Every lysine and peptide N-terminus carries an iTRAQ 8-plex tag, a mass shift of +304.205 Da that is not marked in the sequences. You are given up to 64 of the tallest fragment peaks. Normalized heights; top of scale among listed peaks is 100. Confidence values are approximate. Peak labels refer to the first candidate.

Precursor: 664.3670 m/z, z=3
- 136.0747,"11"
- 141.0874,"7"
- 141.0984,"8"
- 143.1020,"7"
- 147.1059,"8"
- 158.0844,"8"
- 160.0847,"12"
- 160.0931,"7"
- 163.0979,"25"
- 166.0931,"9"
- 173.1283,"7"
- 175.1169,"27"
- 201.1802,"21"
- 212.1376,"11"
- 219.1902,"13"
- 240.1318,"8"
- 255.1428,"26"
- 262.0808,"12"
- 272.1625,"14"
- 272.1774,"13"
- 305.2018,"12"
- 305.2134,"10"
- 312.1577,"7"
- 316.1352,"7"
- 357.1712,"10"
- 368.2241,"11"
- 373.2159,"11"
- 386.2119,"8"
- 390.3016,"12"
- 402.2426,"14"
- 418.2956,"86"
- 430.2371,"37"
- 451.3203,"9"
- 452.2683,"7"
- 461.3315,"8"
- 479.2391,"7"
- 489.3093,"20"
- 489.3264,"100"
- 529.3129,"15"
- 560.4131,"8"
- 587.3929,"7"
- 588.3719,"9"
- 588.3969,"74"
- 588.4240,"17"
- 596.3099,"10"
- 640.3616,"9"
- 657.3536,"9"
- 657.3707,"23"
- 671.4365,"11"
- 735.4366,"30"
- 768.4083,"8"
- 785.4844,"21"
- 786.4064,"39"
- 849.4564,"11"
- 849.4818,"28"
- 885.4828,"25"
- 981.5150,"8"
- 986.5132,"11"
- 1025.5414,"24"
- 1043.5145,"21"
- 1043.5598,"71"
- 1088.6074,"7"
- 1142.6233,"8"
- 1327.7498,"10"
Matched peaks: y1+ (175.1169); y2-NH3+ (255.1428); tag ion (305.2134); y3+ (373.2159); a1+ (390.3016); b1+ (418.2956); y4+ (430.2371); a2+ (461.3315); b2+ (489.3264); y5+ (529.3129); a3+ (560.4131); b3+ (588.3969); y6+ (657.3707); b4-CH4SO+ (671.4365); b4+ (735.4366); y7-H2O+ (768.4083); b5-CH4SO+ (785.4844); y7+ (786.4064); b5+ (849.4818); y8+ (885.4828); y9+ (986.5132); y10-H2O+ (1025.5414); y10+ (1043.5598); b8-H2O+ (1088.6074); y11+ (1142.6233)
Rank 1: IAVM[Oxidation]NVGTVEQVGTPR - firm
Intensity explained: 63%; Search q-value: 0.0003; Source protein: Molybdate/tungstate import ATP-binding protein WtpC (TEU_07990, A0A097QUW9); Protein's organism: Thermococcus eurythermalis; Measured neutral mass: 1990.079 Da; Order not fixed by the main ion series: T14-P15

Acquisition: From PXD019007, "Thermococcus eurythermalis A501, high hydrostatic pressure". Sample from Thermococcus eurythermalis. Experimental condition: strain: A501; material: cells; medium: Thermococcales rich medium; genome: CP008887-CP008888. Protease for the digest: trypsin. Mass spectrometer used: TripleTOF 5600.